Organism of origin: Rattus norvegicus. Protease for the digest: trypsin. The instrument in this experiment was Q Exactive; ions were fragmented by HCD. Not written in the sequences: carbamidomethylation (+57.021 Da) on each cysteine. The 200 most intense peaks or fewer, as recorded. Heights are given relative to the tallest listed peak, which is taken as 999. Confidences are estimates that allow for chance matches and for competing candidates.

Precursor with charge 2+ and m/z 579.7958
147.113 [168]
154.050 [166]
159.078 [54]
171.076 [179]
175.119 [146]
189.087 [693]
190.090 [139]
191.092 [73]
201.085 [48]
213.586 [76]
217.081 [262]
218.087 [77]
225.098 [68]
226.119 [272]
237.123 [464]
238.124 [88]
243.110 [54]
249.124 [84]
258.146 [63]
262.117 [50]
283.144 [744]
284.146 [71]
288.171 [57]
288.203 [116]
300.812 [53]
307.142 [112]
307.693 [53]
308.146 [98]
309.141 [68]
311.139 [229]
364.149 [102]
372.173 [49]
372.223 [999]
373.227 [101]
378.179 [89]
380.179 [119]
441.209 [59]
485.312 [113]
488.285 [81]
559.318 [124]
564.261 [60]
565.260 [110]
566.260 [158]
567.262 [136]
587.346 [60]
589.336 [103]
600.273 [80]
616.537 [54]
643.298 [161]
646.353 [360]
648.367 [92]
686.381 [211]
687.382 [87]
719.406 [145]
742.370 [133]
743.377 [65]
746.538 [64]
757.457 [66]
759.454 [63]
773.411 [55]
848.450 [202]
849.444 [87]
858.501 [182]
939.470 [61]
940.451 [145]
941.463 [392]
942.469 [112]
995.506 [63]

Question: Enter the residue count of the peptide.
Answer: The peptide has 9 residues.

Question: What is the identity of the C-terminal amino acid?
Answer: Lysine [K].

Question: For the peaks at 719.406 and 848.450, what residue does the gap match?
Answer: A difference of 129.044 is observed; it matches glutamate (E), residue mass 129.043.

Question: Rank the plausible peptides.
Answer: YFEAYLPQK
Match probability: 99%

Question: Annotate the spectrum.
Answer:
147.113 y(1)
258.146 y(2)-NH3
283.144 a(2)
284.146 a(2) 13C
311.139 b(2)
364.149 internal EAY
372.223 y(3)
373.227 y(3) 13C
485.312 y(4)
648.367 y(5)
719.406 y(6)
848.450 y(7)
995.506 y(8)
Likely co-fragmented peptide: LRDEEVHTGLGELLR (3+), giving y(1) 175.119, y(2) 288.203, y(5) 587.346, b(6) 742.370, y(7) 757.457, y(8) 858.501